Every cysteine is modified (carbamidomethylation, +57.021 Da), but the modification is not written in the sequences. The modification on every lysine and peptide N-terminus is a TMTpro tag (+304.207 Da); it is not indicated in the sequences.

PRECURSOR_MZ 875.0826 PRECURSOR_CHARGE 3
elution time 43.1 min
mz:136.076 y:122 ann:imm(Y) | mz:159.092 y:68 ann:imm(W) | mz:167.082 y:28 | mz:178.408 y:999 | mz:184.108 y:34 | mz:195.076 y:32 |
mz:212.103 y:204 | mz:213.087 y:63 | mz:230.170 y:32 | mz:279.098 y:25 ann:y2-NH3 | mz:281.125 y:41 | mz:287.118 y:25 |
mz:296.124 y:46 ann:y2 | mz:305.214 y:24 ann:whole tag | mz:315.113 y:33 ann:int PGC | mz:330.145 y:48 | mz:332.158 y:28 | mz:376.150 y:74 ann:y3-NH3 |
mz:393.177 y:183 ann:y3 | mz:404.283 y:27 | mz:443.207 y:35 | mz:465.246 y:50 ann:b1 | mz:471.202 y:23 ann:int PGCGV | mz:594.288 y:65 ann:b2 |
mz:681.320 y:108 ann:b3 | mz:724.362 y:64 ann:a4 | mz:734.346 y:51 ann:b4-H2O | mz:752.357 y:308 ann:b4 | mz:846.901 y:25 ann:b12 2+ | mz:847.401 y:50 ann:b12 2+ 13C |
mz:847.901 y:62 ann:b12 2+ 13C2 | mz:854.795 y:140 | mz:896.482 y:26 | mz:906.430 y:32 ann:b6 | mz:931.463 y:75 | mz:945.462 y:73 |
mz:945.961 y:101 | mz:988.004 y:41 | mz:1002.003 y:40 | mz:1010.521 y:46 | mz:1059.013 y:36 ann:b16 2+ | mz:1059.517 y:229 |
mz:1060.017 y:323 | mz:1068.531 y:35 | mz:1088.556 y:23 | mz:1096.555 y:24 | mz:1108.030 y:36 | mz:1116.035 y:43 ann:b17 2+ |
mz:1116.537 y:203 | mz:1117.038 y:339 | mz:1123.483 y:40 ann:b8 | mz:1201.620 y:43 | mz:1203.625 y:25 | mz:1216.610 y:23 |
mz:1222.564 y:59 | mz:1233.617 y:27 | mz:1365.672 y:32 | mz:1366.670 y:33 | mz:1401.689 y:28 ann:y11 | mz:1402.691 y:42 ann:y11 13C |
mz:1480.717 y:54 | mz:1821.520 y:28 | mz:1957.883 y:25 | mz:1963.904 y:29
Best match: CESAPGCGVWQRPVIDNPNY (0.99)
Modifications: only the fixed ones
Molecular formula: C107[13C]7H172N30[15N]2O35S2
Error: -0.8 ppm
Explained intensity: 30%
Bond coverage: 11 of 19
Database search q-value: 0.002
Source protein: Calnexin (CANX, P27824)
Species: Homo sapiens
Observed mass: 2622.226 Da
Specificity: one end was not made by the enzyme
Order not shown by the fragments: P5-G6, C7-G8, W10-R12, P13-D16, N19-Y20

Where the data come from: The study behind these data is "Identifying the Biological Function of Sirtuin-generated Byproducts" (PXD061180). The material is from Homo sapiens. Conditions of this sample: strain: HCT116; material: cell lysate; extract: soluble fraction after 48-58 °C heat gradient; multiplexed treatments: water control, O-acetyl-ADP-ribose, ADP-ribose, nicotinamide, NAD, AMP (1 mM each). Enzyme: trypsin. Spectra were acquired by HCD fragmentation; the instrument was Orbitrap Fusion Lumos.